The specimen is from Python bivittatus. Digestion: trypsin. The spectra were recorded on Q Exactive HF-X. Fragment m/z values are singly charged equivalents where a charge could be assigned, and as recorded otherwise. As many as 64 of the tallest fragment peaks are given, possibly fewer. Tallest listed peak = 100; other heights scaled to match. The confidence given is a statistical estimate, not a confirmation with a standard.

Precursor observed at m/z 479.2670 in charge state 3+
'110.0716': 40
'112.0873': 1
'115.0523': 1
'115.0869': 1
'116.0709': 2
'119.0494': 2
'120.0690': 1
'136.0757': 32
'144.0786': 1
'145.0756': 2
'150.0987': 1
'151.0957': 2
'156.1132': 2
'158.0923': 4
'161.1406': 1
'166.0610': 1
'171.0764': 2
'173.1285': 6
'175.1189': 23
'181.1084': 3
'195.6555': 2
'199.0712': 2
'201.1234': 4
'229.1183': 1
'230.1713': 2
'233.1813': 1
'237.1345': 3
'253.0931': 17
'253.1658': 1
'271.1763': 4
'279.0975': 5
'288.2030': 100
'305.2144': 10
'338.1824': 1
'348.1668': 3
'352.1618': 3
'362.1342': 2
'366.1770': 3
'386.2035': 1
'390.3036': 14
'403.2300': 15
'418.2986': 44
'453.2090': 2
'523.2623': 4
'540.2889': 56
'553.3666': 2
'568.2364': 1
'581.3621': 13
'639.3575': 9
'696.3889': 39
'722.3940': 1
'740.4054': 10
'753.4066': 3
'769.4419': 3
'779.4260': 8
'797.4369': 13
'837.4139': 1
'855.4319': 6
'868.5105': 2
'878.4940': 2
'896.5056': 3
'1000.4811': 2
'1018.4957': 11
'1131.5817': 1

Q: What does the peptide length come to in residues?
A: It contains 9 residues.

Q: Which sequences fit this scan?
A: [+304.2071]-IYDTVHDIR (99%)

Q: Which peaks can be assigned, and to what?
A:
288.20: y2
540.29: y4
418.30: b1
110.07: imm H
696.39: b3
136.08: imm Y
175.12: y1
253.09: int(HD)
403.23: y3
390.30: a1
581.36: b2
797.44: b4
1018.50: y8
740.41: y6
305.21: intact tag
639.36: y5
779.43: b4-H2O
855.43: y7
173.13: int(TV-CO)
279.10: int(YD)
271.18: y2-NH3
201.12: int(TV)
523.26: y4-NH3
158.09: y1-NH3
769.44: a4
366.18: int(HDI)
237.13: int(VH)
896.51: b5
352.16: int(VHD)
1000.48: y8-H2O
878.49: b5-H2O
453.21: int(DTVH)
553.37: a2
868.51: a5
386.20: y3-NH3
229.12: int(DI)
112.09: imm R-NH3
338.18: int(TVH)
722.39: y6-H2O
837.41: y7-H2O

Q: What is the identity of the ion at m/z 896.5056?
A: What appears at m/z 896.5056 is b5, namely the first 5 residues (IYDTV), charge 1+.

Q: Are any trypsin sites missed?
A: There are none.

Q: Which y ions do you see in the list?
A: y1, y2, y3, y4, y5, y6, y7 and y8.